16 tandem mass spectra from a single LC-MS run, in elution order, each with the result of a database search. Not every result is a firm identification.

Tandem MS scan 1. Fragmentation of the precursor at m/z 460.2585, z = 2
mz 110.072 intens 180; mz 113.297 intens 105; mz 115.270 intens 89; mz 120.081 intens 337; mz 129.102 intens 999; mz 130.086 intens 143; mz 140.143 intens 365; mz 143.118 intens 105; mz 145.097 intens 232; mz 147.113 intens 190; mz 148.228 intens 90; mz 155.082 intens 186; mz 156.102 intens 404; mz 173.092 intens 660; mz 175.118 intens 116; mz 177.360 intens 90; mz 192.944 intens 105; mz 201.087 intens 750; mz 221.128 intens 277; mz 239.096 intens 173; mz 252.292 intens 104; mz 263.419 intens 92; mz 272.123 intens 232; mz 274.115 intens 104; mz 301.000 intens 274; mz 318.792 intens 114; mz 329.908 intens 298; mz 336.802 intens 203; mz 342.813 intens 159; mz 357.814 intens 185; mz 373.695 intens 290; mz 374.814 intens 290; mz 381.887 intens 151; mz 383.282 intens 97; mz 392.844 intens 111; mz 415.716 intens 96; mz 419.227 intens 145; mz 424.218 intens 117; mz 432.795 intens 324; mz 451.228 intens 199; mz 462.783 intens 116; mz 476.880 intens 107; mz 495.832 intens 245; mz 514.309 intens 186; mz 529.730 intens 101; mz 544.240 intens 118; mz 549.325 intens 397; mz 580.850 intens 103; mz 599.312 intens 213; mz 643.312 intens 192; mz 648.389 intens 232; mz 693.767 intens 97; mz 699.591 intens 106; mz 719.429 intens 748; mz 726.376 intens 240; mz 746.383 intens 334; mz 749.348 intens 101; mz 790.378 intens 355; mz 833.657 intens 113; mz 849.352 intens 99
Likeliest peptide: AEAVTK(+72.02)TK [90%]
Marked peaks:
129.102  y1-H2O+
130.086  y1-NH3+
147.113  y1+
173.092  a2+
201.087  b2+
272.123  b3+
549.325  y4+
648.389  y5+
719.429  y6+

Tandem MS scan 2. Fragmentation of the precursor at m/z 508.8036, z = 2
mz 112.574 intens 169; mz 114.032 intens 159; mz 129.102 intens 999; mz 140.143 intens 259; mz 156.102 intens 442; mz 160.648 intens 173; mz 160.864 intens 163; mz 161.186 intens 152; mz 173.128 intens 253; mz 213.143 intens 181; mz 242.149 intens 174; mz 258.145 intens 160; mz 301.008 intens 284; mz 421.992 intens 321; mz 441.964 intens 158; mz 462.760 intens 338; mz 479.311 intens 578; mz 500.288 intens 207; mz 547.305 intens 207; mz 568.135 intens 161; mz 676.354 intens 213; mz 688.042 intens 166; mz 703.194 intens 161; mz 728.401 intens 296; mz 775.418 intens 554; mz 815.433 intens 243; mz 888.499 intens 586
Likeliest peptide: KLVEK(+72.02)AEK [80%] / KLVEKAEK(+72.02) [5%] / other [15%]
Marked peaks for the first candidate:
129.102  y1-H2O+
258.145  y2-H2O+
500.288  p-NH3++
547.305  y4+
676.354  y5+
775.418  y6+
888.499  y7+

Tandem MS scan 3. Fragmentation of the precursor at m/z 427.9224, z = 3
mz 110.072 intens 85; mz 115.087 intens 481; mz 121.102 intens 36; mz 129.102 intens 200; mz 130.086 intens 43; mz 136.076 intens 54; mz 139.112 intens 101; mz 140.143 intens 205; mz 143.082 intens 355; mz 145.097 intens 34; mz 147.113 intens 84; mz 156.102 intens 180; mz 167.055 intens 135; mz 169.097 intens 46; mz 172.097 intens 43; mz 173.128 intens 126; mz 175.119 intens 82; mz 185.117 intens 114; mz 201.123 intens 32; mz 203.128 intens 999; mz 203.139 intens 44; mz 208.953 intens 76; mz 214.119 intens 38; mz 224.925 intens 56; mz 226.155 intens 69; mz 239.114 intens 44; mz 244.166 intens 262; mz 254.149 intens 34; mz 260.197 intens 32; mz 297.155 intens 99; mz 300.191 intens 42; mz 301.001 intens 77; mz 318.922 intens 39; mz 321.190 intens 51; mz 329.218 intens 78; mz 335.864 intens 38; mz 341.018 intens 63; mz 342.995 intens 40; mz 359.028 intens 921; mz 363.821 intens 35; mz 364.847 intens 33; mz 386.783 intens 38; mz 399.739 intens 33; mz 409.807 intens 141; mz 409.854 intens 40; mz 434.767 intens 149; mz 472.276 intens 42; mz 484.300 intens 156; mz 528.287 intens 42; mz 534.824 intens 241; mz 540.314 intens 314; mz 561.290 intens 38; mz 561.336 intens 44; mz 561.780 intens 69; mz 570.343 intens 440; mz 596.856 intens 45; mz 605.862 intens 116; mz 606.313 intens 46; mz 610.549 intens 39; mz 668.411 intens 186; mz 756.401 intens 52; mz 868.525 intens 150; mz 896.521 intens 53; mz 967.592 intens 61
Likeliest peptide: AAATVK(+72.02)KPAQPK [90%]
Marked peaks:
115.087  a2+
129.102  y1-H2O+
130.086  y1-NH3+
143.082  b2+
147.113  y1+
169.097  internal PA
173.128  internal TV-CO
201.123  internal TV
214.119  b3+
226.155  y2-H2O+
244.166  y2+
297.155  b4-H2O+
300.191  internal VK(+72.02)
329.218  internal K(+72.02)K
434.767  y7++
472.276  internal ATVK(+72.02)
484.300  y8++
534.824  y9++
540.314  y5+
561.336  y10-H2O++
570.343  y10++
596.856  y11-H2O++
605.862  y11++
668.411  y6+
868.525  y7+
967.592  y8+

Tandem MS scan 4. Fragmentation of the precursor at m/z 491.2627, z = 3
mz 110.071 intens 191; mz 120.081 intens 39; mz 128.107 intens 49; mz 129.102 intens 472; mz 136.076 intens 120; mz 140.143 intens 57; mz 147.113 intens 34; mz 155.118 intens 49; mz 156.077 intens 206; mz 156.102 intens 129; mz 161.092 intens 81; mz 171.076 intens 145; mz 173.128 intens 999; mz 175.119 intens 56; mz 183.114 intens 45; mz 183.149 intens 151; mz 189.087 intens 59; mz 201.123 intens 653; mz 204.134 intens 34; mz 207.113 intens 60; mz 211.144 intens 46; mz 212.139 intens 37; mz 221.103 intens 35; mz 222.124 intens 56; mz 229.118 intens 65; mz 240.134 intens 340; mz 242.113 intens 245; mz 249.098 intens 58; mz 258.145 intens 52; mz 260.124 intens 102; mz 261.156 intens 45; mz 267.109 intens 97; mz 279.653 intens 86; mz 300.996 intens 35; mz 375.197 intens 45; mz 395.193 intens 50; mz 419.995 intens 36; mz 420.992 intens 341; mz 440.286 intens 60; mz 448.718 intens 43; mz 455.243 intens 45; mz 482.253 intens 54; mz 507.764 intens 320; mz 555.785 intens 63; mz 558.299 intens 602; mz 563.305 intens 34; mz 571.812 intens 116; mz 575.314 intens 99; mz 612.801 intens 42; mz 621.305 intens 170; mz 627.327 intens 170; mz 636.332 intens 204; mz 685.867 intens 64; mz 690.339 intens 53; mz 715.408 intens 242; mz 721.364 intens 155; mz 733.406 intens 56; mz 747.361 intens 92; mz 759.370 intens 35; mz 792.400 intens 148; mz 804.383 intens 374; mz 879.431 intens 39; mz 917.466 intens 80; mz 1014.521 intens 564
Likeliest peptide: TVEKPIGGDK(+72.02)NGGK [90%]
Marked peaks:
129.102  y1-H2O+
147.113  y1+
173.128  a2+
183.114  b2-H2O+
183.149  internal PI-CO
201.123  b2+
204.134  y2+
211.144  internal PI
229.118  internal VE
240.134  internal EK-H2O
258.145  internal EK
261.156  y3+
375.197  y4+
507.764  y10++
571.812  y11++
575.314  y5+
627.327  y12-H2O++
636.332  y12++
685.867  y13++
690.339  y6+
747.361  y7+
804.383  y8+
917.466  y9+
1014.521  y10+

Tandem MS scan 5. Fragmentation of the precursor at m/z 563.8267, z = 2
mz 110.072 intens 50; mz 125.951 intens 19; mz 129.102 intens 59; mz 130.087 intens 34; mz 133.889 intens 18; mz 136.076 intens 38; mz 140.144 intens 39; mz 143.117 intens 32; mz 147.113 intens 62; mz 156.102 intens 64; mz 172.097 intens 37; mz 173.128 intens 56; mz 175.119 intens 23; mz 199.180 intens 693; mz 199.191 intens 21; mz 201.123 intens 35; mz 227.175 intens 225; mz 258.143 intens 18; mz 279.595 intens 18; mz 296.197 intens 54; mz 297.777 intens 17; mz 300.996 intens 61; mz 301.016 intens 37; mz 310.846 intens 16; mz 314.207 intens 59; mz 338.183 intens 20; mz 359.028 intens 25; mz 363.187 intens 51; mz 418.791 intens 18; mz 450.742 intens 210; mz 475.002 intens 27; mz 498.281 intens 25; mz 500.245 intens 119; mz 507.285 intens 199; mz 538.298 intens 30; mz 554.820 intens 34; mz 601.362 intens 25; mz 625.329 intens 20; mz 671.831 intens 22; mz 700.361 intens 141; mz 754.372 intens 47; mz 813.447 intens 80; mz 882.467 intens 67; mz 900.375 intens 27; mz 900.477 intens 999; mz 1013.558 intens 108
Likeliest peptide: IISIK(+72.02)HSEK [75%] / other [25%]
Marked peaks:
110.072  immonium H
129.102  y1-H2O+
130.087  y1-NH3+
147.113  y1+
173.128  internal IS-CO
199.180  a2+
201.123  internal IS
227.175  b2+
258.143  y2-H2O+
296.197  b3-H2O+
314.207  b3+
338.183  internal K(+72.02)H
363.187  y3+
450.742  y7++
498.281  y8-H2O++
500.245  y4+
507.285  y8++
538.298  internal SIK(+72.02)H
554.820  p-H2O++
700.361  y5+
813.447  y6+
882.467  y7-H2O+
900.477  y7+
1013.558  y8+

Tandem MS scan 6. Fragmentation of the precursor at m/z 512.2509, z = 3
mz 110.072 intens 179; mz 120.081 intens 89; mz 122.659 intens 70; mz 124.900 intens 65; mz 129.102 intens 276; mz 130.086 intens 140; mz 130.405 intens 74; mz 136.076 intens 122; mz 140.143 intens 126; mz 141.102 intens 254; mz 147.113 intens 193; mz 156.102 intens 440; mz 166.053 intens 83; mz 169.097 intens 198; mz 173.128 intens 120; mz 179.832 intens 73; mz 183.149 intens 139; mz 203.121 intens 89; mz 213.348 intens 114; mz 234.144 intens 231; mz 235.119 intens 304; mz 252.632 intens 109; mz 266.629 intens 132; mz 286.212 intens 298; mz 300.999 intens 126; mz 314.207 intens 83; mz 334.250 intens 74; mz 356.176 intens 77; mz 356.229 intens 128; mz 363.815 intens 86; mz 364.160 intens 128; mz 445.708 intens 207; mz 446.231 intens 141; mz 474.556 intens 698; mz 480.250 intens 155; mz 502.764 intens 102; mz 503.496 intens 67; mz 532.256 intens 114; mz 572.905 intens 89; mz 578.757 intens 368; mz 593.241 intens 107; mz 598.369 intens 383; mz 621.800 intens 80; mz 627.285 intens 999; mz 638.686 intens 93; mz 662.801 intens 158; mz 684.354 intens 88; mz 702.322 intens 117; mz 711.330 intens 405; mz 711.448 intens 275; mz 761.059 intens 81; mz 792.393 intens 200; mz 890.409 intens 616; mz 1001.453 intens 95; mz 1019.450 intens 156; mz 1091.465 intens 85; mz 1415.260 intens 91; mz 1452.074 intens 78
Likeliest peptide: LPAPHEPK(+72.02)DDESK [85%] / other [15%]
Marked peaks:
110.072  immonium H
129.102  y1-H2O+
130.086  y1-NH3+
147.113  y1+
183.149  a2+
234.144  y2+
364.160  internal PHE
445.708  y7++
474.556  y12+++
578.757  y9++
593.241  y5+
627.285  y10++
662.801  y11++
702.322  y12-H2O++
711.330  y12++
890.409  y7+
1019.450  y8+

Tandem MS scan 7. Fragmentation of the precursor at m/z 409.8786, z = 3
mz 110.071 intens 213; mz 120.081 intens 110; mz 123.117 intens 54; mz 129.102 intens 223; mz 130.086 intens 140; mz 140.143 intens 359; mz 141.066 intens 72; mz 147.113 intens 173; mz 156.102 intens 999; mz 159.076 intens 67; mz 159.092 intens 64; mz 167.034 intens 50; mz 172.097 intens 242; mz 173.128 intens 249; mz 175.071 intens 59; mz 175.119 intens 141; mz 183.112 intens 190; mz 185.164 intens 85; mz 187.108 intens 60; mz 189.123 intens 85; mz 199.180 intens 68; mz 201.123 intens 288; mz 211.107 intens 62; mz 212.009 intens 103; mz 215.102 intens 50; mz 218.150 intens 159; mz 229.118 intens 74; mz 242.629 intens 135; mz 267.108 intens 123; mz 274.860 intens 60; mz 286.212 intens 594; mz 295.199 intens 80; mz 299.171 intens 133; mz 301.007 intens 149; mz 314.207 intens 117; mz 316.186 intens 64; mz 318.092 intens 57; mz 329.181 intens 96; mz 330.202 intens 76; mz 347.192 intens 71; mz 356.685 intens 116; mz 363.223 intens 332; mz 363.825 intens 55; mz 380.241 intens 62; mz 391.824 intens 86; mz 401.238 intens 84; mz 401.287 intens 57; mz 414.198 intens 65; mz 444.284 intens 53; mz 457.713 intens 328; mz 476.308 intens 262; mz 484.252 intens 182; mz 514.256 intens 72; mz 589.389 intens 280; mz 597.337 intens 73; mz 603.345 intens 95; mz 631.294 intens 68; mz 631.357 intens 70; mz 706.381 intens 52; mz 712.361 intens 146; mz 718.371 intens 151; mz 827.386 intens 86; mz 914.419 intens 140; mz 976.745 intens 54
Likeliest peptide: K(+72.02)LSDDLHEAK [90%]
Marked peaks:
110.071  immonium H
129.102  y1-H2O+
130.086  y1-NH3+
147.113  y1+
173.128  a1+
201.123  b3++
218.150  y2+
229.118  internal DL
242.629  y4++
267.108  internal HE
286.212  a2+
299.171  y5++
314.207  b2+
318.092  internal SDD
329.181  y3-H2O+
347.192  y3+
356.685  y6++
401.238  b3+
414.198  y7++
457.713  y8++
484.252  y4+
514.256  y9++
597.337  y5+
631.294  b5+
712.361  y6+
827.386  y7+
914.419  y8+

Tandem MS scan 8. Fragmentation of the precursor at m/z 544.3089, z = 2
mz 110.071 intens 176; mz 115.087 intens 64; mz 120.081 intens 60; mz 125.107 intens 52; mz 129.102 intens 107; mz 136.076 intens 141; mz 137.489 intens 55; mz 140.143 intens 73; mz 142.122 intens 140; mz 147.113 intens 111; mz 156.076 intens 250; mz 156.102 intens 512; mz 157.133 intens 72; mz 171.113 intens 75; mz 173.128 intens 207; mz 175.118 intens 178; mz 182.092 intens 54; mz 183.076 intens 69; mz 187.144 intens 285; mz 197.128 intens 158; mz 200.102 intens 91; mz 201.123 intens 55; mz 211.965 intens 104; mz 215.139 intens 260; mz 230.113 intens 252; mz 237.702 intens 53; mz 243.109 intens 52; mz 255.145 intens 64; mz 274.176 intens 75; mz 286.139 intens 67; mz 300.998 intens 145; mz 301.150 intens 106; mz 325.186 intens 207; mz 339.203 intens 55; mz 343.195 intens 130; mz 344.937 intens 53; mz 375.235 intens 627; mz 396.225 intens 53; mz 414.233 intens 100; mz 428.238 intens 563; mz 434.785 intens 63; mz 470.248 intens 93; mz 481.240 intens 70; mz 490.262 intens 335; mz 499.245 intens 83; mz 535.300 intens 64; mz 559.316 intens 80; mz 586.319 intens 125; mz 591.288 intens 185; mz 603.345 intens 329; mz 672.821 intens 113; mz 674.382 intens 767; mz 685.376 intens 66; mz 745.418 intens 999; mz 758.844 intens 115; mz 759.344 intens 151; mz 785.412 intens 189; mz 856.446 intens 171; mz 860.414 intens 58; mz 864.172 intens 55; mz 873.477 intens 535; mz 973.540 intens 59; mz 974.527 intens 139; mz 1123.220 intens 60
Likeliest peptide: LTQAALDK(+72.02)R [90%]
Marked peaks:
175.118  y1+
187.144  a2+
197.128  b2-H2O+
200.102  internal QA
215.139  b2+
230.113  internal TQ
301.150  internal TQA
325.186  b3-H2O+
343.195  b3+
375.235  y2+
396.225  b4-H2O+
414.233  b4+
428.238  y7-H2O++
490.262  y3+
535.300  p-H2O++
586.319  y4-NH3+
603.345  y4+
674.382  y5+
745.418  y6+
856.446  y7-NH3+
873.477  y7+
974.527  y8+

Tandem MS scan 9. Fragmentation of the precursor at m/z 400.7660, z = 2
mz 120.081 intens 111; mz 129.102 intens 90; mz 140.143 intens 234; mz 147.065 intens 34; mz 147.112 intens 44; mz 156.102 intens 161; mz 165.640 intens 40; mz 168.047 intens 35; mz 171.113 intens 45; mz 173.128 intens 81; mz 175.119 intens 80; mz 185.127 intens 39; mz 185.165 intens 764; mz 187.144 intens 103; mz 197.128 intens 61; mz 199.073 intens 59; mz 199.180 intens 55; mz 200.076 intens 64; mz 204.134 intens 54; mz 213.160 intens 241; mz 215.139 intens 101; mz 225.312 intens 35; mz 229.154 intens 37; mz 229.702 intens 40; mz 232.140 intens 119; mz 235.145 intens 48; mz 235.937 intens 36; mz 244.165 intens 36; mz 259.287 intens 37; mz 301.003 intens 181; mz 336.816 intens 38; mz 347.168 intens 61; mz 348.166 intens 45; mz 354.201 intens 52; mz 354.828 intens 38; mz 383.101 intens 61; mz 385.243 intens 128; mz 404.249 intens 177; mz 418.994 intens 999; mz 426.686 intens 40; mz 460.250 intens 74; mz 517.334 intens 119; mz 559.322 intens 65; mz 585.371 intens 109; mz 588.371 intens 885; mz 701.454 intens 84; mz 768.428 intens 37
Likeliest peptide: VIALK(+72.02)GK [90%]
Marked peaks:
129.102  y1-H2O+
147.112  y1+
185.165  a2+
204.134  y2+
213.160  b2+
385.243  internal ALK(+72.02)
404.249  y3+
517.334  y4+
588.371  y5+
701.454  y6+

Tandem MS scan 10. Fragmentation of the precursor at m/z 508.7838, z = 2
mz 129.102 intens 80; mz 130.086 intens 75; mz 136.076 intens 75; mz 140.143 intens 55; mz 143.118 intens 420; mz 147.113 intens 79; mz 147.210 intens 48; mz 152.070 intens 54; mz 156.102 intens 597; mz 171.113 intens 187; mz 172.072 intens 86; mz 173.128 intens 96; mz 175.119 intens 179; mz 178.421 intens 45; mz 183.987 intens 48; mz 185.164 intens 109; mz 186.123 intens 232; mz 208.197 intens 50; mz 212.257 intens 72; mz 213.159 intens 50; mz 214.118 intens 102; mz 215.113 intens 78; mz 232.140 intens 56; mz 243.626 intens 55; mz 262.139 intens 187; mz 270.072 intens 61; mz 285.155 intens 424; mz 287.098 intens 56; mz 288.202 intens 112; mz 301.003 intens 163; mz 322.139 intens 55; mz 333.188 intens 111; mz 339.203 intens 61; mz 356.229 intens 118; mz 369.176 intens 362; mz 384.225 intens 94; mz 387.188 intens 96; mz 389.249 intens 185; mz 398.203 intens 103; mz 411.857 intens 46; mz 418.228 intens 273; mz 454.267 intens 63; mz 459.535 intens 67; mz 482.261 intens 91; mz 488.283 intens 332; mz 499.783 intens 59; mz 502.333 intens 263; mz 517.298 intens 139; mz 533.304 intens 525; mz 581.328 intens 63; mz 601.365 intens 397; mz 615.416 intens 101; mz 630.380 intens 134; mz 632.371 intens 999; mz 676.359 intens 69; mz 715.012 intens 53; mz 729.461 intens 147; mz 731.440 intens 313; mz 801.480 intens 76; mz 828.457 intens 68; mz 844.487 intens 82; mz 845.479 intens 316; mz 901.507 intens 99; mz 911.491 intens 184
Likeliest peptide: NGDNLIK(+86.04)R isolated at M+1 [40%] / other [60%]
Marked peaks:
172.072  b2+
175.119  y1+
270.072  b3-NH3+
287.098  b3+
389.249  y2+
502.333  y3+
615.416  y4+
729.461  y5+
844.487  y6+
901.507  y7+

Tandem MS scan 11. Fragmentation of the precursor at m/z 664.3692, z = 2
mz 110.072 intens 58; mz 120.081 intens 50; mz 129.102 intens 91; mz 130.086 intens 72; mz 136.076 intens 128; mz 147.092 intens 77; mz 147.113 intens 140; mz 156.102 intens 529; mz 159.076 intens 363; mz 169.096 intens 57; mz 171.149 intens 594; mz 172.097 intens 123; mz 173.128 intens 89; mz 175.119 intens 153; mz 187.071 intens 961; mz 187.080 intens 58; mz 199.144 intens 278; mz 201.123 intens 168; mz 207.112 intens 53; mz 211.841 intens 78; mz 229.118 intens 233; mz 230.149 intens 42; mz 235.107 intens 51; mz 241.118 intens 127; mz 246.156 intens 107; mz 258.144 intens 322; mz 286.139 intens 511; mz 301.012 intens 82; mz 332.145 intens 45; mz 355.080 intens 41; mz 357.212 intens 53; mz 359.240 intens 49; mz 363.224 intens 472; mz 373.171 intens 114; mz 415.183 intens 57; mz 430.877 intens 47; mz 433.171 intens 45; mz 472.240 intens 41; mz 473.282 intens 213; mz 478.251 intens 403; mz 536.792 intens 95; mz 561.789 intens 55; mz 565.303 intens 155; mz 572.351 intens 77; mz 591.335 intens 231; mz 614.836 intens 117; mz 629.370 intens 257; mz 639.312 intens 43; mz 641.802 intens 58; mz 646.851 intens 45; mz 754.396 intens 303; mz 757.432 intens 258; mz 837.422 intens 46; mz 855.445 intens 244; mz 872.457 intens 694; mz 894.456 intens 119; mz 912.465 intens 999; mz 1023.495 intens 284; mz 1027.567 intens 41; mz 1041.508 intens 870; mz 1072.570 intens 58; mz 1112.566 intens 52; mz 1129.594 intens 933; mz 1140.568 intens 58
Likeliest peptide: VVGK(+72.02)DQGVNLAR [90%]
Marked peaks:
171.149  a2+
175.119  y1+
199.144  b2+
246.156  y2+
357.212  internal VGK(+72.02)
359.240  y3+
373.171  internal GK(+72.02)D
472.240  internal VGK(+72.02)D
473.282  y4+
536.792  y9++
565.303  y10++
572.351  y5+
614.836  y11++
629.370  y6+
757.432  y7+
872.457  y8+
1072.570  y9+
1112.566  y10-NH3+
1129.594  y10+

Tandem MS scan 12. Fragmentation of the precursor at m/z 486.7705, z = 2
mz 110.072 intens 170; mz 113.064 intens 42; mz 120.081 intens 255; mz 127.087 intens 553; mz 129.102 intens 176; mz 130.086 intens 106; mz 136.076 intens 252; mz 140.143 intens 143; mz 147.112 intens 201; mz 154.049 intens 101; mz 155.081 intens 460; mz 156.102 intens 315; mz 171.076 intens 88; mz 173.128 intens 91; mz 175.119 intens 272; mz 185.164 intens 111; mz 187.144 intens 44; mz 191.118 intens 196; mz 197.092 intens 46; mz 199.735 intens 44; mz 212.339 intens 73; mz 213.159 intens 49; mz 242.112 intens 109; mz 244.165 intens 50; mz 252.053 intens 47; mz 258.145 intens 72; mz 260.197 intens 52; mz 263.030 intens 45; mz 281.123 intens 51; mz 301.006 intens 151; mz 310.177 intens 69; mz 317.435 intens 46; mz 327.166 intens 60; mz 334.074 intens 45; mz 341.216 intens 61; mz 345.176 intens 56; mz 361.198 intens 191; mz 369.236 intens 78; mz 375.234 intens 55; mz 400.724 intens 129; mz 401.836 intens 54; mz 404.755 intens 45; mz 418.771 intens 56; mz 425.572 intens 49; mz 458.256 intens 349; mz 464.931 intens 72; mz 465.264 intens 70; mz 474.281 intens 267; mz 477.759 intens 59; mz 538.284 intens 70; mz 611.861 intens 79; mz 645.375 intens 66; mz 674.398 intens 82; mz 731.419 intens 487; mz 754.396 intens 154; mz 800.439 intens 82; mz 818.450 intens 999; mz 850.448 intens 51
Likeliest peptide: GPSGK(+72.02)LWR [90%]
Marked peaks:
127.087  a2+
155.081  b2+
175.119  y1+
242.112  b3+
258.145  internal GK(+72.02)
281.123  b4-H2O+
327.166  internal SGK(+72.02)-H2O
345.176  internal SGK(+72.02)
361.198  y2+
400.724  y6-H2O++
458.256  y7++
474.281  y3+
477.759  p-H2O++
674.398  y4+
731.419  y5+
800.439  y6-H2O+
818.450  y6+

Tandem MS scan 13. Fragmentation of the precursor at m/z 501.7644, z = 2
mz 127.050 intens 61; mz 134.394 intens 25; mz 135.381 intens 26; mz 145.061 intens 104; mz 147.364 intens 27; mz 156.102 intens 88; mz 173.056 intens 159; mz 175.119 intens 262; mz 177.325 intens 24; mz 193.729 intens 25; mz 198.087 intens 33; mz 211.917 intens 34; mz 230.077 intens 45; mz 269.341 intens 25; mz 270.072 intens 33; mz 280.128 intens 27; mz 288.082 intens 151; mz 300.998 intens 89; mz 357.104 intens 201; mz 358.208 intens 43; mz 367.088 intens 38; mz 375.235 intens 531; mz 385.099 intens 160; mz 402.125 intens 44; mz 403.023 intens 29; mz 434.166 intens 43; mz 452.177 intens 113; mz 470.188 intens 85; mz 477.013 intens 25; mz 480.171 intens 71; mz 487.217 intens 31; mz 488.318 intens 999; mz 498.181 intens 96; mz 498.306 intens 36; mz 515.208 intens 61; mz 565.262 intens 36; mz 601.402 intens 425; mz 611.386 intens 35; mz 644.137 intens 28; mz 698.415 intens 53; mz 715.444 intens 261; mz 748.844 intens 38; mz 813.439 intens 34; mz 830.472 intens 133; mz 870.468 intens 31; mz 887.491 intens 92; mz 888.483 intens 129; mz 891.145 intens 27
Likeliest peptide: DGINDIK(+72.02)R [90%]
Marked peaks:
145.061  a2+
173.056  b2+
175.119  y1+
230.077  internal ND
358.208  y2-NH3+
375.235  y2+
487.217  a5+
488.318  y3+
498.181  b5-NH3+
515.208  b5+
813.439  y6-NH3+
830.472  y6+
870.468  y7-NH3+
887.491  y7+

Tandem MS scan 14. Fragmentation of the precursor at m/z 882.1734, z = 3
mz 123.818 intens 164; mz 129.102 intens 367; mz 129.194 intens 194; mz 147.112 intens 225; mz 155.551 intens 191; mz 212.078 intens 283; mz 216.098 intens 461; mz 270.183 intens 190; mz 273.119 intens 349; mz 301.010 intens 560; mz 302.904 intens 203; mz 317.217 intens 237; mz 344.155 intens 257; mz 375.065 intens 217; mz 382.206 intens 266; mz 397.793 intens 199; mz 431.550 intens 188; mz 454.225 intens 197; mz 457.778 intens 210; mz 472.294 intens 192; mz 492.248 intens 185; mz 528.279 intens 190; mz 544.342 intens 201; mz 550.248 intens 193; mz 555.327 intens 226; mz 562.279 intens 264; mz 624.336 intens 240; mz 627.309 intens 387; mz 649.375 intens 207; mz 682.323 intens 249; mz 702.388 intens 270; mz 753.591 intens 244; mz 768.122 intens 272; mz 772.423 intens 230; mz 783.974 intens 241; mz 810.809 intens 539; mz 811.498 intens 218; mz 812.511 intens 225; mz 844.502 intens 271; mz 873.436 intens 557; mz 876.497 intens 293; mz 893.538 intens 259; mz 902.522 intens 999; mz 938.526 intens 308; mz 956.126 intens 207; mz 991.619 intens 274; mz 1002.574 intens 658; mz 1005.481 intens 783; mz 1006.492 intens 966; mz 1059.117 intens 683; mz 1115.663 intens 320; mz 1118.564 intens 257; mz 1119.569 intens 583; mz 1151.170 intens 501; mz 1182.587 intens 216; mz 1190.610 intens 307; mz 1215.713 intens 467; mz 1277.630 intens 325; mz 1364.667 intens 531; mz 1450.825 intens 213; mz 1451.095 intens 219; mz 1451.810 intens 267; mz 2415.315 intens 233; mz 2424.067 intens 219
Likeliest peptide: NTGAALLK(+72.02)PQKPLKDDAPAVNLAVK [85%] / other [15%]
Marked peaks:
129.102  y1-H2O+
147.112  y1+
216.098  b2+
273.119  b3+
317.217  y3+
344.155  b4+
382.206  internal PAVN
528.279  b6+
544.342  y5+
624.336  b7-NH3+
811.498  y8+
876.497  p-NH3+++
902.522  y17++
938.526  b9+
1002.574  y18++
1059.117  y19++
1115.663  y20++
1151.170  y21++
1450.825  y14+

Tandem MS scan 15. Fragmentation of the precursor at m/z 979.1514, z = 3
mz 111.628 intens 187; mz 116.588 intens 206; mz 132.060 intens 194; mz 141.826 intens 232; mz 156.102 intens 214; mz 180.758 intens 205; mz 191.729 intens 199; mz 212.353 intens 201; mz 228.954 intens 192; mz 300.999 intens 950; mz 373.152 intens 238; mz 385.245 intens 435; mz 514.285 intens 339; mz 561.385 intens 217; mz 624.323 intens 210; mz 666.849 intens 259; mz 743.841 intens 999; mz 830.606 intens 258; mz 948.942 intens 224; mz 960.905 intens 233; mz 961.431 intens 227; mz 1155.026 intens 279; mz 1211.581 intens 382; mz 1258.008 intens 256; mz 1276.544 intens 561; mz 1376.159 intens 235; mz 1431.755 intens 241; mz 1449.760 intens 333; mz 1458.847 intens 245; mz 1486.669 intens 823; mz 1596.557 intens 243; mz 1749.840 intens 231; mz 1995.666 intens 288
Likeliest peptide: ALK(+72.02)EIGNQLHSSVPISNNEDENAVER [40%] / other [60%]
Marked peaks:
385.245  b3+
514.285  b4+
666.849  b12-H2O++
743.841  y13++
948.942  y17++
961.431  y8+
1155.026  y21++
1211.581  y22++
1276.544  y11+
1376.159  y24++
1431.755  b13-H2O+
1449.760  b13+
1486.669  y13+

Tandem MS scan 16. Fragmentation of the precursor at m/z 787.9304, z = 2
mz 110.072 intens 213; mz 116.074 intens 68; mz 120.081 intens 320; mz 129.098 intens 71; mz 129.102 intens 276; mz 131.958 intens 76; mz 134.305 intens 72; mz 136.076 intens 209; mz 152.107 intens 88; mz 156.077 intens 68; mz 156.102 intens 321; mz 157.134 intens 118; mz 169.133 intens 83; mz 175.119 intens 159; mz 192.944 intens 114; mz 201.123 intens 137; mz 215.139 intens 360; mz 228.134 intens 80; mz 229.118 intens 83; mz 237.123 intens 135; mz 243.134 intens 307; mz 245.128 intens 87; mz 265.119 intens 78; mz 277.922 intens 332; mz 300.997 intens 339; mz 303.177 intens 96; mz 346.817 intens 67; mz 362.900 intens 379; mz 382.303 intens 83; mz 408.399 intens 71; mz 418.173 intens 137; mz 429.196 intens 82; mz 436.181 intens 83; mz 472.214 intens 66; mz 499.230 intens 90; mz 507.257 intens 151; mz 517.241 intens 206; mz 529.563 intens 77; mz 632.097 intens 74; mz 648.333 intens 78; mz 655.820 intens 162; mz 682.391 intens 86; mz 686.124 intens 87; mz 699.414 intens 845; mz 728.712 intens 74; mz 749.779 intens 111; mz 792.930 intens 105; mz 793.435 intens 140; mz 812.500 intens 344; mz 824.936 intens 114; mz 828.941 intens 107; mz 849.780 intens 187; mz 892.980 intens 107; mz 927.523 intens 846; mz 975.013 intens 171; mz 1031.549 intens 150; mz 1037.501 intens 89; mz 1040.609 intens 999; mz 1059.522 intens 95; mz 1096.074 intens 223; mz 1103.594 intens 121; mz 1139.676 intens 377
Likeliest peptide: GSGSFVIDIPK(+72.02)VQR [90%]
Marked peaks:
120.081  immonium F
175.119  y1+
303.177  y2+
418.173  b5-H2O+
436.181  b5+
517.241  b6-H2O+
648.333  b7+
682.391  y5-NH3+
699.414  y5+
812.500  y6+
927.523  y7+
1040.609  y8+
1139.676  y9+

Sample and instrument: organism=Frankliniella sp. BIOUG14947-G11. Experimental condition: material: whole insect; extract: anti-lactyllysine immunoaffinity enrichment. Proteins were cut into peptides with trypsin. Instrument: Q Exactive HF, HCD.